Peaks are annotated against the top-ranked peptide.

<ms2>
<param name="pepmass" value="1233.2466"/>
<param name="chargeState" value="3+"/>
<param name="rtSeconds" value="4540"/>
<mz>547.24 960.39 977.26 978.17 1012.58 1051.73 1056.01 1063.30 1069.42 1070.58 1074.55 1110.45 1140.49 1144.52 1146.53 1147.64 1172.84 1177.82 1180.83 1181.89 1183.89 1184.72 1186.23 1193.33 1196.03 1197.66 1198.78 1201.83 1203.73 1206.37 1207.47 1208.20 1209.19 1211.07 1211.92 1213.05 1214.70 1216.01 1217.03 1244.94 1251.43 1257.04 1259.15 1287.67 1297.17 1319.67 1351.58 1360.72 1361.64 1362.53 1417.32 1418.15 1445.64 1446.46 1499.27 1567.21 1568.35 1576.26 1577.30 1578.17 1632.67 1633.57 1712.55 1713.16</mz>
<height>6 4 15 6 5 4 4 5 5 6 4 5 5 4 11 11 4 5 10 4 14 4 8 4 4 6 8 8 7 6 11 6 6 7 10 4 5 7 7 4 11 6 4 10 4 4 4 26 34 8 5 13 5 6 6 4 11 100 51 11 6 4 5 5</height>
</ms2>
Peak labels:
y21++	1211.92
y25++	1418.15
y26++ +Y	1499.27
y28++ +PG	1576.26
b4+	547.24
b8+	977.26
b9+ +P	1074.55
b30+++	1146.53
b8+ iso1	978.17
ID: C[Carbamidomethyl]LC[Carbamidomethyl]LPGYIPSDKPNYC[Carbamidomethyl]TPLNSALN[Deamidated]LDKESDLE 55%; else C[Carbamidomethyl]LC[Carbamidomethyl]LPGYIPSDKPNYC[Carbamidomethyl]TPLN[Deamidated]SALNLDKESDLE 10%; else C[Carbamidomethyl]LC[Carbamidomethyl]LPGYIPSDKPN[Deamidated]YC[Carbamidomethyl]TPLNSALNLDKESDLE 5%
Positional isomers that this scan does not fully resolve.
Observed mass: 3696.718 Da

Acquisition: Proteins were digested with trypsin. Ion dissociation was performed by CID. MS2 resolution: low (0.5 m/z tolerance).